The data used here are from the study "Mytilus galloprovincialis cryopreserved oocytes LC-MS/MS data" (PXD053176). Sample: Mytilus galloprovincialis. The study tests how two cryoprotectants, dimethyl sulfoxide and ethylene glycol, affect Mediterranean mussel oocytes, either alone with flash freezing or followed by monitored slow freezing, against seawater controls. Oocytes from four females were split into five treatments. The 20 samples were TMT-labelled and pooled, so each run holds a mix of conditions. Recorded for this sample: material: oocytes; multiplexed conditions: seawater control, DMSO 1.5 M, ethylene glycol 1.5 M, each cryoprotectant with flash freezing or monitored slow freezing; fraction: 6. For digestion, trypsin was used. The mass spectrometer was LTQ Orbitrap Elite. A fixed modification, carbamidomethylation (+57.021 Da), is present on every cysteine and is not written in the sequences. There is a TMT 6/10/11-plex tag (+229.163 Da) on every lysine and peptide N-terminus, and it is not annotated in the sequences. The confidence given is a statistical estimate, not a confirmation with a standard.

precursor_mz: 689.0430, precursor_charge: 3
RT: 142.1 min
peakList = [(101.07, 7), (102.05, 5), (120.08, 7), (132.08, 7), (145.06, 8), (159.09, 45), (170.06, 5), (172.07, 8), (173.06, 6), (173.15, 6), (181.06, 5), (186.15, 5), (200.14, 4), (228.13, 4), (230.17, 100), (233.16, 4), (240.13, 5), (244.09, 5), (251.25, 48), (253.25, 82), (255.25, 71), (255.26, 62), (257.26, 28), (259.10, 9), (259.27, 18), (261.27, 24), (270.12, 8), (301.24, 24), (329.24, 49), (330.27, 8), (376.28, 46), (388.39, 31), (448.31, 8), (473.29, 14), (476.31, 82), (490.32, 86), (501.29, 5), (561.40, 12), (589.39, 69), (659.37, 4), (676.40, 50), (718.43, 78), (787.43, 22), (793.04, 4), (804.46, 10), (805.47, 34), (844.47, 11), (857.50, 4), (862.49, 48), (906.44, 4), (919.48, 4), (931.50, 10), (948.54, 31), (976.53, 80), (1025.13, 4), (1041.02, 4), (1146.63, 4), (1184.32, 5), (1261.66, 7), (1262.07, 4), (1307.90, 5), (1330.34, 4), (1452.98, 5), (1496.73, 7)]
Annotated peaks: {"101.07": "imm. Q", "102.05": "imm. E", "120.08": "imm. F", "145.06": "int(SG)", "159.09": "imm. W", "172.07": "int(GN)", "173.06": "int(GD)", "200.14": "int(NL-CO)", "228.13": "int(NL)", "230.17": "whole tag", "244.09": "int(DQ)", "259.10": "int(SGN)", "301.24": "a1", "329.24": "b1", "376.28": "y1", "448.31": "a2", "473.29": "y2-NH3", "476.31": "b2", "490.32": "y2", "561.40": "a3", "589.39": "b3", "659.37": "y3-NH3", "676.40": "y3", "718.43": "b4", "787.43": "y4-NH3", "804.46": "y4", "805.47": "b5", "844.47": "b6-H2O", "862.49": "b6", "919.48": "y5", "948.54": "a7", "976.53": "b7", "1146.63": "b9", "1261.66": "b10"}
Potential peptides:
* VFIESGNLGDQWNK	0.99
Modifications: only the fixed ones
Precursor mass error: +1.3 ppm
Intensity explained: 67%
Bond coverage: 12 of 13
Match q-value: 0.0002
Neutral mass: 2064.107 Da
Residues the ladder does not order: L8-G9